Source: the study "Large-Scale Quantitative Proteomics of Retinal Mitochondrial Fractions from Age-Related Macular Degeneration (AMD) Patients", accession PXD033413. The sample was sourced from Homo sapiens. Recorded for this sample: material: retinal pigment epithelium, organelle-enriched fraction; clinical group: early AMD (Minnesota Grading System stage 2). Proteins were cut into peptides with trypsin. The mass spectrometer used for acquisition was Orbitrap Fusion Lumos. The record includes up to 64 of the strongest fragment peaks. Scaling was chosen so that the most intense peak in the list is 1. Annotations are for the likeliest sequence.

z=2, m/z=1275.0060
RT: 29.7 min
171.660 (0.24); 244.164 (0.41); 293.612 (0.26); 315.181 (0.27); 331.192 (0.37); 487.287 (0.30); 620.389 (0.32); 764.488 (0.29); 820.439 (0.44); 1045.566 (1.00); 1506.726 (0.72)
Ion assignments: 244.164 is y2, 331.192 is y3, 487.287 is y5
What it could be: {"NAYNQGLEC[Carbamidomethyl]DHGDDEGGDDGVSPK": "60%"}
Measured neutral mass: 2547.997 Da